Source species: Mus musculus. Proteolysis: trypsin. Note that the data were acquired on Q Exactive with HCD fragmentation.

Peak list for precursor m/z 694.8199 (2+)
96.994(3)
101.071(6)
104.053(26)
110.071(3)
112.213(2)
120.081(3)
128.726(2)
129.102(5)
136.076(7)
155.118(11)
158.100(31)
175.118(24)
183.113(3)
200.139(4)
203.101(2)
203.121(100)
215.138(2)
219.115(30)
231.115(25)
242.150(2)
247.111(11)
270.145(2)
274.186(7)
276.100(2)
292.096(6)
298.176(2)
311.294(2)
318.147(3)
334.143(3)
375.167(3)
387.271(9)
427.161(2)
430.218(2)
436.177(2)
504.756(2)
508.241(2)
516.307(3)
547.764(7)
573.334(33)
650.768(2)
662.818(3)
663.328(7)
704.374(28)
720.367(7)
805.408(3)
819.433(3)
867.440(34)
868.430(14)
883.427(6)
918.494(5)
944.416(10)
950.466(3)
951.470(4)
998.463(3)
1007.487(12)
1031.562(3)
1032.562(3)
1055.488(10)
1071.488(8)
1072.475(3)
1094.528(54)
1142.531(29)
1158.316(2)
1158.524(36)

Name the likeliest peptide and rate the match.
MVSGM(ox)YMGELVR (95%)

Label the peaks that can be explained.
203.121 -> a_2; 1094.528 -> y_10-64; 1158.524 -> y_10; 867.440 -> y_7; 573.334 -> y_5; 704.374 -> y_6; 104.053 -> imm M; 231.115 -> b_2; 175.118 -> y_1; 387.271 -> y_3; 1071.488 -> y_9; 136.076 -> imm Y; 274.186 -> y_2; 292.096 -> internal SGM(ox); 375.167 -> b_4; 662.818 -> p-64^2; 950.466 -> y_8-64; 318.147 -> b_3; 516.307 -> y_4